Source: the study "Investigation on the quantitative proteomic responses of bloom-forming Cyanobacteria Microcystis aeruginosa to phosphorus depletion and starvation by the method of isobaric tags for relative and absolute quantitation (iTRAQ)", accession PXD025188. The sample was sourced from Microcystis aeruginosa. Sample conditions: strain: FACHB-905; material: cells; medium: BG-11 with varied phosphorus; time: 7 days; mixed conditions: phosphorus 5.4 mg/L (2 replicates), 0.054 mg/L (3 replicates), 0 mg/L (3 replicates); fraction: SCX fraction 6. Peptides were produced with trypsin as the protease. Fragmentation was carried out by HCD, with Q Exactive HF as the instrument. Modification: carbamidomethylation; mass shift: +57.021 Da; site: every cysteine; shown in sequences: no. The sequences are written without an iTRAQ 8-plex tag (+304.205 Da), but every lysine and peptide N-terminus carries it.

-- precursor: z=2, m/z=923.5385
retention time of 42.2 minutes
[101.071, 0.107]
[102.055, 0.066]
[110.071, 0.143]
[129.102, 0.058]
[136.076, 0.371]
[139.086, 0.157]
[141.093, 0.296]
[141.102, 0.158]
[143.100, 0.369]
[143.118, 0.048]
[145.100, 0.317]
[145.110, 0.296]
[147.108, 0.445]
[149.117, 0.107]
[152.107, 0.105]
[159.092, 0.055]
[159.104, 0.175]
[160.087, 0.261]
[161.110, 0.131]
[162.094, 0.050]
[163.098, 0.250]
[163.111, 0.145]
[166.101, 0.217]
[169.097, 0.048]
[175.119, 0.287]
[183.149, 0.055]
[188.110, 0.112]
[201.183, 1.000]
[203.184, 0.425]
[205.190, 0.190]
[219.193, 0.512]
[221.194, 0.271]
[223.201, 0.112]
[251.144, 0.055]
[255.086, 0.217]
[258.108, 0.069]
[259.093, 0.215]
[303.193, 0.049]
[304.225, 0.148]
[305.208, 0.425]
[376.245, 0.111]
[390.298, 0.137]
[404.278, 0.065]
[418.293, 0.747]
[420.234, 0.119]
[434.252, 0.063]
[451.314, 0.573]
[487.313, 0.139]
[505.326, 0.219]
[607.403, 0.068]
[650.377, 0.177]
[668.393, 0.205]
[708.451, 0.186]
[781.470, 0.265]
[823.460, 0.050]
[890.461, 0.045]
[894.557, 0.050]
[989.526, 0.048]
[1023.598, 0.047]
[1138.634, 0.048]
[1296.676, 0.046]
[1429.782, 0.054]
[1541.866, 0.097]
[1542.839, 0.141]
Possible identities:
1. LSYLLEDTGVK	99%
Mods: only the fixed ones
Elemental formula: C70[13C]14H140N18[15N]2O25
Theoretical neutral mass: 1845.0709 Da
Mass error: -4.6 ppm
Explained intensity: 31%
Bonds covered: 10 of 10
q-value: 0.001
Species: Microcystis aeruginosa
Order taken from the database: none
Labelled peaks: 102.055 imm. E | 136.076 imm. Y | 305.208 cleaved tag | 390.298 a1 | 418.293 b1 | 451.314 y1 | 487.313 b2-H2O | 505.326 b2 | 607.403 y3 | 650.377 b3-H2O | 668.393 b3 | 708.451 y4 | 781.470 b4 | 894.557 b5 | 1023.598 b6 | 1138.634 b7 | 1296.676 b9